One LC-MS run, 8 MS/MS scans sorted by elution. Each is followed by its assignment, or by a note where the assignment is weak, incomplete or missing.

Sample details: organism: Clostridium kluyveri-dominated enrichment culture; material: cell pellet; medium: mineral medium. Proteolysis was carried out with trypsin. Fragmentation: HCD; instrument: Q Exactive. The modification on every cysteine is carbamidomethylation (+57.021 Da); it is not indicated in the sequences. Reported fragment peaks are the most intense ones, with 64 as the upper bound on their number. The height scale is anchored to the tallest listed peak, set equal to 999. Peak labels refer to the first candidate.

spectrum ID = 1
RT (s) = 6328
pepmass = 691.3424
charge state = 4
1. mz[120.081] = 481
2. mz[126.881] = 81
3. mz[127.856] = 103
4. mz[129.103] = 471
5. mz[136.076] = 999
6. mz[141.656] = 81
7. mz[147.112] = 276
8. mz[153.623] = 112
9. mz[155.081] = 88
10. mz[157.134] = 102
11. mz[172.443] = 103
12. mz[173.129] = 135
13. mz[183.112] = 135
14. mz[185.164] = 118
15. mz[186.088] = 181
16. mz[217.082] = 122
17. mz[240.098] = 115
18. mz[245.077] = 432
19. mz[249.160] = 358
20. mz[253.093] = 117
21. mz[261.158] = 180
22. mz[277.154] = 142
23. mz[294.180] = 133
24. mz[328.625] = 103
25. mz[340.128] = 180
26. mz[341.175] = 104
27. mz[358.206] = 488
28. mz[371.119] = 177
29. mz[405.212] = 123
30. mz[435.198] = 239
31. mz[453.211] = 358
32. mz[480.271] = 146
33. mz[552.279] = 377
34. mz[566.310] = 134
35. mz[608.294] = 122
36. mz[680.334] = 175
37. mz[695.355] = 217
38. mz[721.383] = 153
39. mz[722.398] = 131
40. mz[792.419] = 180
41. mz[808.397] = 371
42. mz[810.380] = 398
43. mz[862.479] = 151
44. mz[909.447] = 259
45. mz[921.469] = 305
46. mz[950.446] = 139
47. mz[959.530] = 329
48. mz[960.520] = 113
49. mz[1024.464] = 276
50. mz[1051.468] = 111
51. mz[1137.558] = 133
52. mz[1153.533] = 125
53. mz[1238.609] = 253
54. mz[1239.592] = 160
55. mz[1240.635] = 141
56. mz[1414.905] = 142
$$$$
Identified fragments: 147.112 is y1 +K | 261.158 is y2 +N | 358.206 is y3 +P | 1137.558 is y10 | 1238.609 is y11 +T | 253.093 is b2 +DH | 340.128 is b3 +S | 453.211 is b4 +L | 552.279 is b5 +V | 680.334 is b6 +Q | 808.397 is b7 +Q | 921.469 is b8 +L | 129.103 is y1-H2O | 435.198 is b4-H2O
Best candidate: DHSLVQQLVDEGSITEEEAAIHPNK via the M+3 peak
Confidence: high, 99%

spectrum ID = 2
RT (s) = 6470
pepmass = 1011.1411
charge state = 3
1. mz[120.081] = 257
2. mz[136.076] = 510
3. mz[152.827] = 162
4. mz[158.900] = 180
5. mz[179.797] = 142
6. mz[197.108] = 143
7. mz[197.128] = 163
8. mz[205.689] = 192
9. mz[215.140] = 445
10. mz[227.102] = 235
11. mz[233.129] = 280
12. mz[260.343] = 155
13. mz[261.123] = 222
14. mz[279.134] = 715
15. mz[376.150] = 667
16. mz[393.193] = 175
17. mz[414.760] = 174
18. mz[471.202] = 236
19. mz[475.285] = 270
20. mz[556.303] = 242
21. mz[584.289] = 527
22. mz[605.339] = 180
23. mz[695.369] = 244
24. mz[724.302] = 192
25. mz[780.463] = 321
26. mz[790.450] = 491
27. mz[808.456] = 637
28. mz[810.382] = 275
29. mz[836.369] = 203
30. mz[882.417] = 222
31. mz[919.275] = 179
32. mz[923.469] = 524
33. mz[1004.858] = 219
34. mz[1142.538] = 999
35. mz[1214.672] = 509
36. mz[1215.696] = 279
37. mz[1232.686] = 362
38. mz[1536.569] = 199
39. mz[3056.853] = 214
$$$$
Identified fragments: 475.285 is y4 | 882.417 is y7 +YDE | 1142.538 is y9 +PY | 471.202 is b4 | 584.289 is b5 +L | 810.382 is b7 +PE | 923.469 is b8 +L | 227.102 is b4-H2O++ | 376.150 is int PYD | 136.076 is Y immonium
Best candidate: M(ox)SHVLPELPYDYNALEPYYDEQTVK via the M+1 peak
Confidence: fairly high, 85%

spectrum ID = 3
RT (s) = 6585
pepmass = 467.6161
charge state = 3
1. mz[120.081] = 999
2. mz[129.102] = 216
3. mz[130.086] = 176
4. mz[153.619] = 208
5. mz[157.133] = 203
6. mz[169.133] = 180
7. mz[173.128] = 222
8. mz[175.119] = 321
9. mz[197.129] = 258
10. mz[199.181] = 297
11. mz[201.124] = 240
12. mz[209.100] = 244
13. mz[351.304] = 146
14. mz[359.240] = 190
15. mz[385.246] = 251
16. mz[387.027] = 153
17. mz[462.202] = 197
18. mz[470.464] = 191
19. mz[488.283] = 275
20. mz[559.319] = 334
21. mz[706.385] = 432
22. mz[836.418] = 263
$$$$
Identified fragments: 175.119 is y1 +R | 359.240 is y3 +AI | 488.283 is y4 +E | 559.319 is y5 +A | 706.385 is y6 +F | 199.181 is a2 | 169.133 is int PV-CO | 173.128 is int LS-CO | 197.129 is int PV | 201.124 is int LS | 385.246 is int LSIA | 120.081 is F immonium
Best candidate: ILSIAPVFAEAIR via the M+1 peak
Confidence: fairly high, 90%

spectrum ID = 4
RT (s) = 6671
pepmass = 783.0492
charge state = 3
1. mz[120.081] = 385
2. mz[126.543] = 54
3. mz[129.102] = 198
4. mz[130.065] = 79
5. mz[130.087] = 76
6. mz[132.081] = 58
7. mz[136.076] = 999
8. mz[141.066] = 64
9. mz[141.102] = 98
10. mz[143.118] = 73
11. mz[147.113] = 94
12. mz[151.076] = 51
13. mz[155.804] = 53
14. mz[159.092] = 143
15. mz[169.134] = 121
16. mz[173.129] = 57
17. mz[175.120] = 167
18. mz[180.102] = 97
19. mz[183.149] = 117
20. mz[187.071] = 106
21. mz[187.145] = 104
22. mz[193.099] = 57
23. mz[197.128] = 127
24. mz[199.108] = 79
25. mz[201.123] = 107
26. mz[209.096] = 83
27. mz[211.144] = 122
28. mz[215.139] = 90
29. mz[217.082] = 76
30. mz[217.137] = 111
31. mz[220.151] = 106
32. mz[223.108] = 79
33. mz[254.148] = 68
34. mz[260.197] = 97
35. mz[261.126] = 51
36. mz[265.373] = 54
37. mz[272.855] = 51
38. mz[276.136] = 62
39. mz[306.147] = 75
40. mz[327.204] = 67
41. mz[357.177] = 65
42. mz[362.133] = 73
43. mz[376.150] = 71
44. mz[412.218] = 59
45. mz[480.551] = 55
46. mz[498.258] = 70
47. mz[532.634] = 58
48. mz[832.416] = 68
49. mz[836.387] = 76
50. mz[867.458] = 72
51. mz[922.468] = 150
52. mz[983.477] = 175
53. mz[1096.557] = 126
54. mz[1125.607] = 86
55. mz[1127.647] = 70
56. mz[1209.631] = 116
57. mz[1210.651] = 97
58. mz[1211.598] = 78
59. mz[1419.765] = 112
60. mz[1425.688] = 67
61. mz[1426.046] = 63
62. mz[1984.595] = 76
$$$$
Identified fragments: 175.120 is y1 +R | 498.258 is y3 +WH | 983.477 is y7 | 1096.557 is y8 +L | 1209.631 is y9 +I | 1419.765 is y11 +PI | 187.071 is b2 +AD | 357.177 is int LNE | 136.076 is Y immonium | 159.092 is W immonium
Best candidate: ADYSEIM(ox)TPIILNEELWHR via the M+1 peak
Confidence: fairly high, 85%

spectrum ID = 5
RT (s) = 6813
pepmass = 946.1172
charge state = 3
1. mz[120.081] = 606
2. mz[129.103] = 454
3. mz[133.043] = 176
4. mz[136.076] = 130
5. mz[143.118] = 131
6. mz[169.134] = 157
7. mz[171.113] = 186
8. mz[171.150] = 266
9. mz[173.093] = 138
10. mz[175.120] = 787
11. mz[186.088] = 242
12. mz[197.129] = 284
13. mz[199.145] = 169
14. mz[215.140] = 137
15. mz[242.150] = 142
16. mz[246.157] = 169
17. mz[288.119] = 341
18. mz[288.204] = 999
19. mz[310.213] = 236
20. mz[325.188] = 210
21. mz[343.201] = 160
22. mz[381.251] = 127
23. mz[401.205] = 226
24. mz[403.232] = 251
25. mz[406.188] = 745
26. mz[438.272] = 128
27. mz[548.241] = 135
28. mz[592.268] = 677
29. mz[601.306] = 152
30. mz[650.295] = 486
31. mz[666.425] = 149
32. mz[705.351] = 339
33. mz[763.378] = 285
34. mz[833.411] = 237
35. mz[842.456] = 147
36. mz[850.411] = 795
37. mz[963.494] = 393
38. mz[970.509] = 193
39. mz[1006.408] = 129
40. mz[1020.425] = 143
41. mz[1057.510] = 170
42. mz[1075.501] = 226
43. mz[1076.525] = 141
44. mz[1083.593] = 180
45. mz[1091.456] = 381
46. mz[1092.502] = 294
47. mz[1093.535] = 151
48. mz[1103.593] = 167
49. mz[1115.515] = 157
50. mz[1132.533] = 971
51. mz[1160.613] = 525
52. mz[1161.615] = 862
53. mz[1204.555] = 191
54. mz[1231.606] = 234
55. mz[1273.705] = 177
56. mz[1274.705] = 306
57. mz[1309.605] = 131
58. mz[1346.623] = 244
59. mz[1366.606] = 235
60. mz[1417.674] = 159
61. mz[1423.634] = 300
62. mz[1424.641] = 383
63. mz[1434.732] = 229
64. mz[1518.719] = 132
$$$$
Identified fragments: 175.120 is y1 +R | 246.157 is y2 +A | 406.188 is y3 +C | 592.268 is y4 +W | 705.351 is y5 +L | 833.411 is y6 +Q | 1132.533 is y9 +GQN | 1231.606 is y10 +V | 1346.623 is y11 +D | 1417.674 is y12 +A | 1518.719 is y13 +T | 199.145 is b2 +VV | 401.205 is b4 +SD | 548.241 is b5 +M(ox) | 1020.425 is b9 | 1091.456 is b10 +A | 1204.555 is b11 +I | 1115.515 is y9-NH3 | 171.150 is a2 | 288.119 is int TAD | 133.043 is C(cam) immonium
Best candidate: VVSDM(ox)VEEDAILTADVGQNQLWCAR via the M+1 peak
Confidence: high, 99%

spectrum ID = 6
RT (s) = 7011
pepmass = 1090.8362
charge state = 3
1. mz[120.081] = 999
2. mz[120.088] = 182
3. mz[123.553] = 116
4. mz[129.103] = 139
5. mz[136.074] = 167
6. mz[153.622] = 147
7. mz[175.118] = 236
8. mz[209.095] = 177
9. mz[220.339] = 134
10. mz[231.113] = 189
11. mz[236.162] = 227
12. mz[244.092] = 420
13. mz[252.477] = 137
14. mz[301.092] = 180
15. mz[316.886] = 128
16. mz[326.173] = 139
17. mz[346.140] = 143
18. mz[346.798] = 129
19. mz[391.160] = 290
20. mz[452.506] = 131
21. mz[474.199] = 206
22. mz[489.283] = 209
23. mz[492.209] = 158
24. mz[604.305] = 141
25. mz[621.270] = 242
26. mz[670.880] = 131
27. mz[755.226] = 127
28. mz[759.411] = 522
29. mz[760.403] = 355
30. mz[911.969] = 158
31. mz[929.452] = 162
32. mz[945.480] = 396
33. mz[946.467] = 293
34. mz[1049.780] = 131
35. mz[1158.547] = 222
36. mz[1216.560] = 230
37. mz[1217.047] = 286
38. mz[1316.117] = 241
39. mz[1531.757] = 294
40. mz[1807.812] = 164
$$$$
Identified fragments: 175.118 is y1 +R | 489.283 is y4 +NTV | 604.305 is y5 +N(deam) | 760.403 is y7 +GV | 945.480 is y9 +AN | 929.452 is y18++ | 1158.547 is y23++ | 1316.117 is y26++ +SID | 244.092 is b3 +AGD | 391.160 is b4 +F | 492.209 is b5 +T | 474.199 is b5-H2O | 621.270 is b6-H2O | 1807.812 is b18-H2O | 120.081 is F immonium
Best candidate: AGDFTFSIDGTNADADRADVVADANGVN(deam)NTVR via the M+1 peak
Confidence: low, 45%
Other candidates: AGDFTFSIDGTNADADRADVVADAN(deam)GVNNTVR via the M+1 peak - low, 40%

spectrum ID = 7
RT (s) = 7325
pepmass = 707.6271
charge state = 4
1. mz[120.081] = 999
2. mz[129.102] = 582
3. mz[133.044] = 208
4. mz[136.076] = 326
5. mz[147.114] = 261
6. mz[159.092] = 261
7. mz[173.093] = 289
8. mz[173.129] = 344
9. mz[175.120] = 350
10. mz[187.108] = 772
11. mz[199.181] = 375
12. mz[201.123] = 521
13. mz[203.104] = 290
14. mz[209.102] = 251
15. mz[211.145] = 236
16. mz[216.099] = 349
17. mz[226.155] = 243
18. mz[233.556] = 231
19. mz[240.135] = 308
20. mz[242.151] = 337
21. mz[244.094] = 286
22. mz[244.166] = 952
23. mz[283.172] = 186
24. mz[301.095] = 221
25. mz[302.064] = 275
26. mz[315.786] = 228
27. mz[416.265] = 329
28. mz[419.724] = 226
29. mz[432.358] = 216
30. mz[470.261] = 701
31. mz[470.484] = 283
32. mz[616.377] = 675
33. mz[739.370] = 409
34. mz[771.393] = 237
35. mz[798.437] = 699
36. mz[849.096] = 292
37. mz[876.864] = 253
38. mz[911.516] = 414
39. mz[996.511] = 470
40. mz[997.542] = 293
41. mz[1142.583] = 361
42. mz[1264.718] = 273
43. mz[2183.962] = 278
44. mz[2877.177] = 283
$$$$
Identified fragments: 147.114 is y1 +K | 244.166 is y2 +P | 187.108 is y3++ +E | 470.261 is y4 +P | 798.437 is y7 +AEK | 911.516 is y8 +I | 1142.583 is y10 +CA | 173.093 is b2 +TA | 129.102 is y1-H2O | 226.155 is y2-H2O | 739.370 is b8-H2O | 996.511 is b11-H2O | 133.044 is C(cam) immonium
Best candidate: TALQNAASVASLLLTTECAIAEKPEPK via the M+1 peak
Confidence: fairly high, 90%

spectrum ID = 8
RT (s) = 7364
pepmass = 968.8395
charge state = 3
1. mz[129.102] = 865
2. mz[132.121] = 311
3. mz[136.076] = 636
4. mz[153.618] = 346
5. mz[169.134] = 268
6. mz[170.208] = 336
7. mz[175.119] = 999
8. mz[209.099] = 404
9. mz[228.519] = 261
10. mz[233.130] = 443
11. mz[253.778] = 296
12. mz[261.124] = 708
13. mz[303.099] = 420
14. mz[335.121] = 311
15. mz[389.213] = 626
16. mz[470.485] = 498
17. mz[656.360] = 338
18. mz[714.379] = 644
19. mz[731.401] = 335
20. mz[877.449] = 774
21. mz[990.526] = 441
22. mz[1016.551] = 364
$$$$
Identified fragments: 175.119 is y1 +R | 389.213 is y3 +VD | 714.379 is y6 +PLD | 877.449 is y7 +Y | 990.526 is y8 +L | 261.124 is b2 +YP | 233.130 is a2 | 136.076 is Y immonium
Best candidate: YPVGTLEAALLADGVEADKLYPLDVDR via the M+1 peak
Confidence: low, 60%